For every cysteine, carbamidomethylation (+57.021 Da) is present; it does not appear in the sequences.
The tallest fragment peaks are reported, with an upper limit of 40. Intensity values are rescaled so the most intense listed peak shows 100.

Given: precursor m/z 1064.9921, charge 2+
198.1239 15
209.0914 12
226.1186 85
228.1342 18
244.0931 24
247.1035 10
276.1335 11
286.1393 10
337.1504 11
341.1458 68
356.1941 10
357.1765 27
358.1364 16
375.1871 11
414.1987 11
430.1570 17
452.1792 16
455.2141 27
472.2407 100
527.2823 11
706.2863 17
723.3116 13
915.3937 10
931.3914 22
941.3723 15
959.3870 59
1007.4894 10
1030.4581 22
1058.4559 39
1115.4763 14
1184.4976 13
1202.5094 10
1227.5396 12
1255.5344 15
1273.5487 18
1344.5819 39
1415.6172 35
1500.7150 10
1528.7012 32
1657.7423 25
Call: TSFGEEGNHVGSAAALEPQDL
Probability correct: 99%
Modifications: none; Monoisotopic mass: 2127.9709 Da; Precursor mass error: -0.6 ppm; Bond coverage: 10 of 20; Organism: Caenorhabditis elegans; Measured neutral mass: 2127.970 Da; Peptide ends: one end was not made by the enzyme; Order taken from the database: T1-H9, Q19-L21
Peak labels:
375.1871  y3
472.2407  y4
959.3870  b9
1058.4559  b10
1115.4763  b11
1202.5094  b12
1273.5487  b13
1344.5819  b14
1415.6172  b15
1528.7012  b16
1657.7423  b17
357.1765  y3-H2O
455.2141  y4-NH3
941.3723  b9-H2O
1184.4976  b12-H2O
1255.5344  b13-H2O
931.3914  a9
1030.4581  a10
1500.7150  a16
198.1239  internal PQ-CO
226.1186  internal PQ
244.0931  internal QD
341.1458  internal PQD
430.1570  internal EEGN

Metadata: Source species: Caenorhabditis elegans. The study asks whether the disordered C-terminal domain of the synaptonemal complex protein SYP-4 carries phosphorylation sites that regulate meiotic crossovers in C. elegans. HA-tagged SYP-4 was immunoprecipitated from meiotic nuclei of synchronised young adults (three biological replicates; two trypsin-digested, one chymotrypsin-digested) and analysed for phosphosites. There are no treatment or genotype comparisons. Sample details: strain: syp-4::ha(ie29); gfp::cosa-1(meIs8); genotype: HA-tagged SYP-4, GFP-tagged COSA-1; material: meiotic nuclei from germline; time: young adult (48 hours after L1); medium: peptone-enriched nematode growth medium with E. coli OP50; treatment: bait: anti-HA antibody (SYP-4::HA); extract: anti-HA immunoprecipitation, in-gel digestion. The protease here was chymotrypsin.